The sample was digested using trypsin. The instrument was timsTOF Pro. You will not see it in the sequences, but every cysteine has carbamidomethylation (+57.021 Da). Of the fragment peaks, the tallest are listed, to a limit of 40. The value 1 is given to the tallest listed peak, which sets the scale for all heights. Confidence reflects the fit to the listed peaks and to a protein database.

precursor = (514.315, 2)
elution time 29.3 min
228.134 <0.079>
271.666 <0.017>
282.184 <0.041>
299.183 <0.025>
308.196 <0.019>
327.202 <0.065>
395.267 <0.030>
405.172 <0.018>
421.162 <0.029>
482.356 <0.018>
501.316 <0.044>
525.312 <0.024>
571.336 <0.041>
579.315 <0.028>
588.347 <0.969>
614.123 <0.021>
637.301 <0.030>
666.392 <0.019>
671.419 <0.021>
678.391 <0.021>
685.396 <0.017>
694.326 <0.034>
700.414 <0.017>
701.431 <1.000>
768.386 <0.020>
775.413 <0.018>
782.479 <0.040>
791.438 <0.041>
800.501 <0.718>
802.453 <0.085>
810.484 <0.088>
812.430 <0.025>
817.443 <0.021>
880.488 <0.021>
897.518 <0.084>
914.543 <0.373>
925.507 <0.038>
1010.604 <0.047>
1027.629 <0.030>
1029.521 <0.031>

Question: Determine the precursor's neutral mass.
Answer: 1026.615 Da; that is (m/z − 1.00728) times 2.

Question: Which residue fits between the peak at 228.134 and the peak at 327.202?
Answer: The step is 99.068; valine (V) has residue mass 99.068 and matches it.

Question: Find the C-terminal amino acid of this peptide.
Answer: Arginine (R).

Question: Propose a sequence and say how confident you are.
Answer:
1. LNVLSNVIR (near certain)

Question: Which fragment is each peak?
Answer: 501.316 y4, 588.347 y5, 701.431 y6, 800.501 y7, 914.543 y8, 228.134 b2, 327.202 b3, 897.518 y8-17, 1027.629 p

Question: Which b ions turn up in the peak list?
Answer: b2 and b3.

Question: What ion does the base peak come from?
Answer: m/z 701.431 is due to y6, that is, the last 6 residues (LSNVIR), charge 1+.

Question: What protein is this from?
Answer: 2-oxoglutarate dehydrogenase, mitochondrial (L914_16211, W2MLJ0), residues 313 to 321; it is shared, with other genes numbering 1.

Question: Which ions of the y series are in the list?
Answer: y4, y5, y6, y7 and y8.